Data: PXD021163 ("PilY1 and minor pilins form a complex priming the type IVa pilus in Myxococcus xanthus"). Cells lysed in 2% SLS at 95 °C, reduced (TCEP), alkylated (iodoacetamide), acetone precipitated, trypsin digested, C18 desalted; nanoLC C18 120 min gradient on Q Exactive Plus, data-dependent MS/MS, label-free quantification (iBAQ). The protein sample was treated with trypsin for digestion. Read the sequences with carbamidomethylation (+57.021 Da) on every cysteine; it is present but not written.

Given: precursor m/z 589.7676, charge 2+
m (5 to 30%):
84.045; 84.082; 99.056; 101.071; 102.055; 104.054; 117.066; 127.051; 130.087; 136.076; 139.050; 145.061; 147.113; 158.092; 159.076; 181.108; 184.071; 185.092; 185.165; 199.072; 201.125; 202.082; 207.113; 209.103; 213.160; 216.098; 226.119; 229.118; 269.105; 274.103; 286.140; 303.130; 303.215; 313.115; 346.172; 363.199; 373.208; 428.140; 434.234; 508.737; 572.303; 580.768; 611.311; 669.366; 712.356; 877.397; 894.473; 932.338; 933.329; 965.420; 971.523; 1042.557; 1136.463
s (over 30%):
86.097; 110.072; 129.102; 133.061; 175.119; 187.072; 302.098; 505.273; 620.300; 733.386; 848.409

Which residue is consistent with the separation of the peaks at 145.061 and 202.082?
The gap amounts to 57.021; the matching residue is glycine (G) at residue mass 57.021.

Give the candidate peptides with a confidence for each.
GSGEDIDAATSR
Est. probability: 0.99

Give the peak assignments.
y1	175.119
y3	363.199
y4	434.234
y5	505.273
y6	620.300
y7	733.386
y8	848.409
b2	145.061
b3	202.082
y1-17	158.092
y3-17	346.172
y10-18^2	508.737
b2-18	127.051
b3-18	184.071
b4-18	313.115
b5-18	428.140
a2	117.066
p-18^2	580.768
int. GE-28	159.076
int. GE	187.072
int. DI-28	201.125
int. DI	229.118
int. SGE	274.103
int. GED	302.098
E-18 immonium	84.045
L/I immonium	86.097
E immonium	102.055

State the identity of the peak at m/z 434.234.
m/z 434.234 is y4: the last 4 residues (ATSR), charge 1+.